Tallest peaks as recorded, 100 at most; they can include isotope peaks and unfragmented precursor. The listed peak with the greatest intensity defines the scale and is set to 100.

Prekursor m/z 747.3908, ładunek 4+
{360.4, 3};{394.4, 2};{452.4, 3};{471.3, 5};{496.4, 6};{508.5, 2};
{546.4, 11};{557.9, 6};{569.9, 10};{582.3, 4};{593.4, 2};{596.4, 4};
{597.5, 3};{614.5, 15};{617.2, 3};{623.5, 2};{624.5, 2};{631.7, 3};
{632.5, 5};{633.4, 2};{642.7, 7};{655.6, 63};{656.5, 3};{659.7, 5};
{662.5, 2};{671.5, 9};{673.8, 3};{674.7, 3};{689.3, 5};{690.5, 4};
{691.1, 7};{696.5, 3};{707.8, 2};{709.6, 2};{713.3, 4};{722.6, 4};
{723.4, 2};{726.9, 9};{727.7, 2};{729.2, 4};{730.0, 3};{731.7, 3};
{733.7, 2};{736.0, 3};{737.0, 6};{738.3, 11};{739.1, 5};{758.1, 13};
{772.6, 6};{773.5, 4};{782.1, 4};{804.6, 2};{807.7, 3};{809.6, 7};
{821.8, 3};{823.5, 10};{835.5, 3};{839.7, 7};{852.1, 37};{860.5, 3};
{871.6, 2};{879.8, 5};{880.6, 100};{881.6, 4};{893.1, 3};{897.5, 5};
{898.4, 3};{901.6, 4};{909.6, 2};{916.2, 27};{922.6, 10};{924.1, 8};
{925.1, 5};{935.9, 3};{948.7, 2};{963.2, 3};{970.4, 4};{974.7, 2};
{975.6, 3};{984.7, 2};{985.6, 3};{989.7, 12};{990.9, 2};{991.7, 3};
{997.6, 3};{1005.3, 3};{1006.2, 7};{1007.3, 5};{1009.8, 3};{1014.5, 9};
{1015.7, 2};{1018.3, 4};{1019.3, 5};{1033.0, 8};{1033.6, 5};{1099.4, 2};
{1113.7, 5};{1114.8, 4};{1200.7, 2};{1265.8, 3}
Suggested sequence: LTQQPQIISFAGGMPAPELFPVEEMKK (very strong, 99%)
Mods: none
Theoretical neutral mass: 2985.5344 Da
Error: -0.1 ppm
Protein: Aminotransferase (CD630_36640, Q181R8)
Taxon: Clostridioides difficile
Observed mass: 2985.534 Da
Assigned peaks: b_4 = 471.3, b_11^2+ = 614.5, b_13^2+ = 671.5, b_6 = 696.5, y_20^3+ = 726.9, y_13^2+ = 758.1, b_7 = 809.6, y_14^2+ = 823.5, y_15^2+ = 852.1, y_16^2+ = 880.6, y_17^2+ = 916.2, b_8 = 922.6, y_18^2+ = 989.7

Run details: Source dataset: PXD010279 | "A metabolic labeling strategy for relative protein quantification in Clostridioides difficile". The sample is from Clostridioides difficile 630. Sample details: strain: 630Δerm; material: cells; extract: cytosolic protein fraction; medium: brain heart infusion (BHI) complex medium; time: late exponential phase; internal standard: 15N-labelled cells grown on 15N-CDCM. Peptides were produced with trypsin as the protease. Peptides were fragmented with CID and the spectra were recorded on LTQ Orbitrap Velos. Low-resolution MS/MS; allow 0.5 m/z on fragment masses.